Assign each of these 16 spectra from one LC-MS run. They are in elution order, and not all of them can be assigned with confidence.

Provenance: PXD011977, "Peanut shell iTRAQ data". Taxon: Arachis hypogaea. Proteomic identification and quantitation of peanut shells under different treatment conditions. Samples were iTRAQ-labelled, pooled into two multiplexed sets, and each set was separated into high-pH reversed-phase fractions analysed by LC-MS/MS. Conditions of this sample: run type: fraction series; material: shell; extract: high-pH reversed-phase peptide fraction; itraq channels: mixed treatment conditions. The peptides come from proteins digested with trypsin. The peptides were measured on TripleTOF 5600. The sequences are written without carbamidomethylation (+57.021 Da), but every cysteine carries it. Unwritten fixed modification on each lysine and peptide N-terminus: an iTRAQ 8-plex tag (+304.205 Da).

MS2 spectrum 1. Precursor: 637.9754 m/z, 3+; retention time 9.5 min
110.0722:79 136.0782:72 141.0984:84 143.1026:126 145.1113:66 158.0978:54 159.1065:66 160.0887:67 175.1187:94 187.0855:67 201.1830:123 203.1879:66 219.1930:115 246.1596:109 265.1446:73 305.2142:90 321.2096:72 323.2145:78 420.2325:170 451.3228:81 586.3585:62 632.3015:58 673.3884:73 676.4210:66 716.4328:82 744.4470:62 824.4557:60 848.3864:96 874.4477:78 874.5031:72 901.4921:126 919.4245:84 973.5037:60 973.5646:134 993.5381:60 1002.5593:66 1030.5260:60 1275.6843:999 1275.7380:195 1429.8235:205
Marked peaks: y1 (175.1187) | b1 (420.2325) | b5 (848.3864) | b6 (919.4245) | precursor-NH3^3+ (632.3015) | immonium Y (136.0782) | whole tag (305.2142)
Match: DPN(deam)SEAPSSSTYVPR (40%)

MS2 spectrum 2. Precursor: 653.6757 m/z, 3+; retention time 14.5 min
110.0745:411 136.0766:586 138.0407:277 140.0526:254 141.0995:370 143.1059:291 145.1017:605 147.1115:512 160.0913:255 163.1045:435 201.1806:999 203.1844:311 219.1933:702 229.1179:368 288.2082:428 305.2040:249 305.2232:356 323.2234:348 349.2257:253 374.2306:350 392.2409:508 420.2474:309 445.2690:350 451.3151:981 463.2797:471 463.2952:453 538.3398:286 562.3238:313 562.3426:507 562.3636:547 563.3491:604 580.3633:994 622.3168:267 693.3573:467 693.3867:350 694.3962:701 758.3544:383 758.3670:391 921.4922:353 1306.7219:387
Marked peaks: y1 (451.3151) | y2 (580.3633) | b1 (392.2409) | b2 (463.2797) | b3 (562.3426) | b4 (693.3867) | b6 (921.4922) | b2-H2O (445.2690) | b3 isotope (563.3491) | b4 isotope (694.3962)
Match: SAVMIDDDQVEK selected as M+1 (98%)
Calculated mass: 1957.0288 Da | Stretches of unproven order: I5-D6, D7-V10

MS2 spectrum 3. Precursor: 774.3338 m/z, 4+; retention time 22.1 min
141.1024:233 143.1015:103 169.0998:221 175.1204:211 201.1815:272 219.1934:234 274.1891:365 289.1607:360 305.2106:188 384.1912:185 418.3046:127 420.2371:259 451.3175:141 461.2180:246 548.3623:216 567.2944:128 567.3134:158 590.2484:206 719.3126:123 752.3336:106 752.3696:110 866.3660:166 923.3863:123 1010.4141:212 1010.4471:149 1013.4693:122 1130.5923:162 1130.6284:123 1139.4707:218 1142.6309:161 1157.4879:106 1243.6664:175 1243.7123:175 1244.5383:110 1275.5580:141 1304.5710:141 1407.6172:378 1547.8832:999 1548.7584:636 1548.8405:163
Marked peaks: y1 (175.1204) | y3 (289.1607) | y5 (461.2180) | y6 (590.2484) | y8 (866.3660) | y9 (923.3863) | y10 (1010.4141) | y14 (1407.6172) | b1 (420.2371) | b2 (567.3134) | b8 (1157.4879) | b9 (1304.5710) | b4-NH3 (752.3336) | b8-H2O (1139.4707) | PASGA internal (384.1912) | whole tag (305.2106)
Match: DFSN(deam)DEGSFPASGAPATQSGFEEGDGGR (80%)

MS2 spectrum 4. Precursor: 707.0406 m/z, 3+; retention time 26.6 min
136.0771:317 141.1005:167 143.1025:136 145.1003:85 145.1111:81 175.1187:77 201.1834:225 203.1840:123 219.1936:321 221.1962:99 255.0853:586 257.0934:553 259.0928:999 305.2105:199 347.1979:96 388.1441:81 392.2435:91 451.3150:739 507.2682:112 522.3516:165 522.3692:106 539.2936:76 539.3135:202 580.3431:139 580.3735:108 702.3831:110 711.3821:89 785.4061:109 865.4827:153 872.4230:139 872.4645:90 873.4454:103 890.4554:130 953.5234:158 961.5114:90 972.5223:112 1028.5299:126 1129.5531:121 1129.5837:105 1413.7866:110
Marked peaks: y1 (451.3150) | y7 (1129.5837) | b1 (392.2435) | b2 (539.3135) | b3 (702.3831) | b5 (890.4554) | y3-H2O^2+ (347.1979) | b4-H2O (785.4061) | immonium Y (136.0771) | whole tag (305.2105)
Match: SFYTSVPASYMEK selected as M+1 (90%)
Calculated mass: 2117.0965 Da | Stretches of unproven order: T4-S5, P7-E12

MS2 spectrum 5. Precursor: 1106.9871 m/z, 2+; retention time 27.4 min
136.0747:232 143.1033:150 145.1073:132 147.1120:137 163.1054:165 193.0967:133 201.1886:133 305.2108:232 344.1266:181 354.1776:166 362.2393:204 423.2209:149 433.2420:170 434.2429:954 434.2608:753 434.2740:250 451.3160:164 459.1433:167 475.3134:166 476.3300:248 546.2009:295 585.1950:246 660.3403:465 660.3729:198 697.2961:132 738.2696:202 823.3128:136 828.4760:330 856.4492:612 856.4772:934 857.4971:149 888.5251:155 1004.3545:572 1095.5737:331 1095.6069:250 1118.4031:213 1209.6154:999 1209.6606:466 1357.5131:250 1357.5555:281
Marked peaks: y9 (1004.3545) | y10 (1118.4031) | y13 (1357.5555) | b1 (434.2608) | b3 (660.3403) | b5 (856.4772) | b8 (1095.6069) | b9 (1209.6606) | PAAN internal (354.1776) | immonium Y (136.0747)
Match: EPEPVPAANPMDN(deam)SGYGY (35%)

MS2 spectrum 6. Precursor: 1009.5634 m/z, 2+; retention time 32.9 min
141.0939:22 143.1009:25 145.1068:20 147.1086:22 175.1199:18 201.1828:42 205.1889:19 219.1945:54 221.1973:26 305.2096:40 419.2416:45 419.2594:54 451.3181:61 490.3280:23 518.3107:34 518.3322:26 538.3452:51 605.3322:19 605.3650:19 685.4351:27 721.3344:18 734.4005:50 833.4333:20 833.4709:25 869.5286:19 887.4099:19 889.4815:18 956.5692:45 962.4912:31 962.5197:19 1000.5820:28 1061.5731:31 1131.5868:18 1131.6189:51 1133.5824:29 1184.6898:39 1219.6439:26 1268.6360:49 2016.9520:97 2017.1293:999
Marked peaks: y1 (451.3181) | y2 (538.3452) | y5 (869.5286) | y6 (956.5692) | y8 (1184.6898) | b1 (419.2594) | b2 (518.3322) | b3 (605.3650) | b4 (734.4005) | b5 (833.4709) | b6 (962.5197) | b7 (1061.5731) | b9 (1219.6439) | b8-NH3 (1131.5868) | a2 (490.3280)
Match: NVSEVEVSALFSK selected as M+1 (99%)
Calculated mass: 2016.1353 Da | Stretches of unproven order: L10-F11

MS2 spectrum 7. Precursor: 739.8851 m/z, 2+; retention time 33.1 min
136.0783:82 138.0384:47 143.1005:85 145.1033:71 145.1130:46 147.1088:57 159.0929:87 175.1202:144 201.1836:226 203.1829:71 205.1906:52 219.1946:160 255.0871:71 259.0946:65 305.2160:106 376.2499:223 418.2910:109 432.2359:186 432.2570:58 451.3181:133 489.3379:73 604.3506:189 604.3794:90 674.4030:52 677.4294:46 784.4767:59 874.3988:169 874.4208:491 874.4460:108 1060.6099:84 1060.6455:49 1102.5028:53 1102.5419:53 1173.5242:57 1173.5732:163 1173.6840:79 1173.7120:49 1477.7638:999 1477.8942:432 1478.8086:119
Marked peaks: y1 (175.1202) | y3 (432.2359) | y7 (874.4208) | y9 (1102.5419) | b1 (376.2499) | b2 (489.3379) | b3 (604.3506) | immonium W (159.0929)
Match: ALDPVMDAWR selected as M+1 (98%)
Calculated mass: 1476.7702 Da | Stretches of unproven order: P4-D7, A8-W9

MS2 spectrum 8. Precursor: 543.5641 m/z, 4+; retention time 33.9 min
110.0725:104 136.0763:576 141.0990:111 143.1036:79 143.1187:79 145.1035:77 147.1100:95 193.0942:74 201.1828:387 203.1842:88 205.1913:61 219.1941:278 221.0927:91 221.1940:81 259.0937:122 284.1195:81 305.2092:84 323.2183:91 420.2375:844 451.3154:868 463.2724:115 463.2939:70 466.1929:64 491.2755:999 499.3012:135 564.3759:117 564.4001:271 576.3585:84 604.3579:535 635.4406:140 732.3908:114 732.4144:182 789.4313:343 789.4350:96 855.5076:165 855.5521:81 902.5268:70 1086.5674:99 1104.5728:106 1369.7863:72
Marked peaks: y1 (451.3154) | y2 (564.4001) | y3 (635.4406) | y5 (855.5076) | b1 (420.2375) | b2 (491.2755) | b3 (604.3579) | b4 (732.4144) | b5 (789.4350) | b6 (902.5268) | b8 (1104.5728) | b8-H2O (1086.5674) | a3 (576.3585) | GY-CO internal (193.0942) | GY internal (221.0927) | immonium Y (136.0763) | whole tag (305.2092)
Match: DALQGLN(deam)SVIGYAIK (90%); alternatively DALQGLNSVIGYAIK selected as M+1 (10%)
Either deamidation, or the instrument picked a heavier isotope.
Calculated mass: 2170.2459 Da | Stretches of unproven order: N7-S8, V9-I10, G11-Y12

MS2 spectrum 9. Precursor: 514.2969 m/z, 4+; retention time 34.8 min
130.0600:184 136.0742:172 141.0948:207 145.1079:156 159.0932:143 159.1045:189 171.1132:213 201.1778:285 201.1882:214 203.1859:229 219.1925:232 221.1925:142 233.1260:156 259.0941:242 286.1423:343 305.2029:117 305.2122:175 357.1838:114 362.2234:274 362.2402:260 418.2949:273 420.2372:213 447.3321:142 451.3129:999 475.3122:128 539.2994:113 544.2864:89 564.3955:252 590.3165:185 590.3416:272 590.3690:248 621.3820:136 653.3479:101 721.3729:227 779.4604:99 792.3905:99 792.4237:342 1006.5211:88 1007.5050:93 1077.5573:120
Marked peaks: y1 (451.3129) | y2 (564.3955) | b1 (362.2402) | b2 (475.3122) | b3 (590.3416) | b4 (721.3729) | b5 (792.4237) | b7 (1006.5211) | b8 (1077.5573) | a2 (447.3321) | whole tag (305.2122)
Match: GIN(deam)MAVDAVVTNLK (99%)
Calculated mass: 2053.1703 Da | Stretches of unproven order: V6-D7, V9-N12

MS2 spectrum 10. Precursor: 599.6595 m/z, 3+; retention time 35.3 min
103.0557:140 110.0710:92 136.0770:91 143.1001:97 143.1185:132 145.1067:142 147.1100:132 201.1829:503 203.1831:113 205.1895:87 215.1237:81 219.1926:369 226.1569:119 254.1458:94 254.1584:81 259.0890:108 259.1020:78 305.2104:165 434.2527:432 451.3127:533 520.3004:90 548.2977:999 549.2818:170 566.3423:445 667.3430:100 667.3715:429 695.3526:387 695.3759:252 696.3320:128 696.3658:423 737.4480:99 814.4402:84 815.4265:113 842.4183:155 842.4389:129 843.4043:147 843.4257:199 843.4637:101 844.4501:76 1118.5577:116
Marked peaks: y1 (451.3127) | y2 (566.3423) | b1 (434.2527) | b2 (548.2977) | b3 (695.3759) | b4 (842.4389) | a2 (520.3004) | a3 (667.3715) | a4 (814.4402) | whole tag (305.2104)
Match: ENFFFAGIDK selected as M+1 (99%)
Calculated mass: 1794.9766 Da | Stretches of unproven order: F5-I8

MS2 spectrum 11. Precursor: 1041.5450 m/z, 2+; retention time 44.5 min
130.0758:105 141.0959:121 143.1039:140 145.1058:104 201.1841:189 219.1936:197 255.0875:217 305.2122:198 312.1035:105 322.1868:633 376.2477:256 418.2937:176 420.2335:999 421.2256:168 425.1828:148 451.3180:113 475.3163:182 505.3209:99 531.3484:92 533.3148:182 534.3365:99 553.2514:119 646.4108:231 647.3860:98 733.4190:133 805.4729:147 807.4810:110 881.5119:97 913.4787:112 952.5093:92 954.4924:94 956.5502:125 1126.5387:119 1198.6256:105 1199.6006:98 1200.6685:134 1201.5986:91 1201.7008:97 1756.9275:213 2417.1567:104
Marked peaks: y2 (322.1868) | y8 (954.4924) | y10 (1126.5387) | b1 (376.2477) | b2 (475.3163) | b7 (956.5502) | whole tag (305.2122)
Match: AVGPIVDGDAVVTFN(deam)FR (80%)

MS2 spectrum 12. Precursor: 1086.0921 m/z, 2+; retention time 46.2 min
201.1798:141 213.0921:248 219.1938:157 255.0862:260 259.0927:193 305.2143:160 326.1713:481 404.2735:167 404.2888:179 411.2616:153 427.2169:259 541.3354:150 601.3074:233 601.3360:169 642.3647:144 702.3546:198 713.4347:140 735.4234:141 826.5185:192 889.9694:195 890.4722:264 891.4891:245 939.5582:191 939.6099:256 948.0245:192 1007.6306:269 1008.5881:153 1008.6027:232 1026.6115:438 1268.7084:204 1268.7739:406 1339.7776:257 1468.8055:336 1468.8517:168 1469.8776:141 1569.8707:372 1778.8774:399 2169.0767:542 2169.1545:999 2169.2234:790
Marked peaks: y6 (601.3074) | y7 (702.3546) | b1 (404.2735) | b2 (541.3354) | b4 (713.4347) | b5 (826.5185) | b6 (939.6099) | b7 (1026.6115) | b9 (1268.7739) | b10 (1339.7776) | b11 (1468.8517) | b12 (1569.8707) | b14^2+ (891.4891) | b15^2+ (948.0245) | b7-H2O (1008.6027) | PDL internal (326.1713) | TPDL internal (427.2169) | whole tag (305.2143)
Match: VHTALLSIEAETPDLIGS selected as M+1 (99%)
Calculated mass: 2169.1836 Da | Stretches of unproven order: T3-A4, I8-E9, P13-D14, I16-S18

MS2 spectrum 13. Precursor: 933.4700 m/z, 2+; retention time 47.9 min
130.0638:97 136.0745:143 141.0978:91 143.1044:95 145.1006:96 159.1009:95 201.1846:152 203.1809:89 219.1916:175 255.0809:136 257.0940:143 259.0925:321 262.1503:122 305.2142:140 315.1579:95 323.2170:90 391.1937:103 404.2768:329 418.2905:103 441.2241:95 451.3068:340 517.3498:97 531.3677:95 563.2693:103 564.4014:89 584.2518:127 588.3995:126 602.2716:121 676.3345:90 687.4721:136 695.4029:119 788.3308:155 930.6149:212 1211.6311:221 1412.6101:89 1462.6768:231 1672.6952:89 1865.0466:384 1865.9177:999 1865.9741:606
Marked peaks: y2 (262.1503) | y12 (1462.6768) | b1 (404.2768) | b3 (588.3995) | b4 (687.4721) | immonium Y (136.0745)
Match: VIAVEFDTFYDRS (70%)

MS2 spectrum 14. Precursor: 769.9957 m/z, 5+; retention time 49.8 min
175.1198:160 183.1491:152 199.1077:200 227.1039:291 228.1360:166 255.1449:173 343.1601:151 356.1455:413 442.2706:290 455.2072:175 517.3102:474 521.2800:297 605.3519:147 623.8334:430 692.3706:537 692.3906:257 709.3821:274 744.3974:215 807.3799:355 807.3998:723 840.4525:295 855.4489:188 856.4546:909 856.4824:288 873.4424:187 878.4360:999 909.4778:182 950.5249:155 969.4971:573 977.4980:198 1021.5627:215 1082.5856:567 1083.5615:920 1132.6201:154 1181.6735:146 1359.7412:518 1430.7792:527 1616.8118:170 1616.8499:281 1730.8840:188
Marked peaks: y1 (175.1198) | y5 (517.3102) | y9 (873.4424) | y11 (1083.5615) | b1 (442.2706) | b6 (855.4489) | b7 (969.4971) | b8 (1082.5856) | b9 (1181.6735) | GVA internal (228.1360) | GDLG internal (343.1601)
Match: HAGDLGNIVANADGVAEATIVDNQIPLSGPN(deam)SVVGR (90%)
Calculated mass: 3844.9862 Da | Stretches of unproven order: A2-G6, A10-I25, P26-L27, S28-N31, S32-G35

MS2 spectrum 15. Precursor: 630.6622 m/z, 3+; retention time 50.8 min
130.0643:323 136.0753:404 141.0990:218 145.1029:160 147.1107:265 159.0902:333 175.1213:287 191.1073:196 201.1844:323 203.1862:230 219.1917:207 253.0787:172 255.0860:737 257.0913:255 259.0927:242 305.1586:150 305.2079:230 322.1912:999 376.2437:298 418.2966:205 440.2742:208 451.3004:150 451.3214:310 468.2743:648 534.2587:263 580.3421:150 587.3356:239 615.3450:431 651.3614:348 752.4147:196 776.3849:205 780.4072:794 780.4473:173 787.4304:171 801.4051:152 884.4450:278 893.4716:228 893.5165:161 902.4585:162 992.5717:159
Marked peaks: y1 (175.1213) | y2 (322.1912) | y4 (534.2587) | b1 (468.2743) | b2 (615.3450) | b4 (902.4585) | y2-NH3 (305.1586) | b4-H2O (884.4450) | a1 (440.2742) | immonium Y (136.0753) | immonium W (159.0902)
Match: YFWTLVNQPN(deam)FR (95%)
Calculated mass: 1888.9779 Da | Stretches of unproven order: W3-T4, L5-Q8, P9-N10

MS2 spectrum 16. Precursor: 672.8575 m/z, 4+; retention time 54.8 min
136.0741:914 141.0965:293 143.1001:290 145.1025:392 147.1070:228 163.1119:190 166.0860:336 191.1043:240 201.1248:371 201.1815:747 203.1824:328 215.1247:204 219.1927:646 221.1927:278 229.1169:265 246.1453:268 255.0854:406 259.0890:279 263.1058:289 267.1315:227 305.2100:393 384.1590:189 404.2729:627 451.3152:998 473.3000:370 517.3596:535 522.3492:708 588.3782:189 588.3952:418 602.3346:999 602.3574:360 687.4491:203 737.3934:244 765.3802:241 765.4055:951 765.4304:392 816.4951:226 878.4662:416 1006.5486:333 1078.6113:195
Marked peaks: y1 (451.3152) | y2 (522.3492) | b2 (473.3000) | b3 (602.3346) | b4 (765.4055) | b6 (1006.5486) | immonium Y (136.0741) | whole tag (305.2100)
Match: PAEYLQFDLDSLDQNLAK (90%)
Calculated mass: 2687.4268 Da | Stretches of unproven order: P1-A2, L5-Q6, F7-L16